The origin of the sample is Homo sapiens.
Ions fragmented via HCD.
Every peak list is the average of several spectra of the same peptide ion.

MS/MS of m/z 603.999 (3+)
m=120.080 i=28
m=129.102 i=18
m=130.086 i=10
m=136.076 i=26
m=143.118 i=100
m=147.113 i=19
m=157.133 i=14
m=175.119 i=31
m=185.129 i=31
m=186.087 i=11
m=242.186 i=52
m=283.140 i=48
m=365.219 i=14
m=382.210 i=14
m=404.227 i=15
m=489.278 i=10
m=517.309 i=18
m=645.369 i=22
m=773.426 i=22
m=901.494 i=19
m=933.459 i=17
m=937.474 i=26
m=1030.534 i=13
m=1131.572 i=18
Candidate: IAIPGQVTEQQQLQTR
P(correct): 99%
Modified residues: none
Matched intensity: 44%
Bond coverage: 9 of 15
Protein match: Sialidase-2 (NEU2, Q9Y3R4)
Residues: 103-118
Taxon: Homo sapiens
Explained peaks:
m=120.080 i=28 <n/a>
m=129.102 i=18 <n/a>
m=130.086 i=10 <n/a>
m=136.076 i=26 <n/a>
m=143.118 i=100 <n/a>
m=147.113 i=19 <n/a>
m=157.133 i=14 <a2>
m=175.119 i=31 <y1>
m=185.129 i=31 <b2>
m=186.087 i=11 <n/a>
m=242.186 i=52 <n/a>
m=283.140 i=48 <PGQ internal>
m=365.219 i=14 <n/a>
m=382.210 i=14 <PGQV internal>
m=404.227 i=15 <y3>
m=489.278 i=10 <n/a>
m=517.309 i=18 <y4>
m=645.369 i=22 <y5>
m=773.426 i=22 <y6>
m=901.494 i=19 <y7>
m=933.459 i=17 <n/a>
m=937.474 i=26 <n/a>
m=1030.534 i=13 <y8>
m=1131.572 i=18 <y9>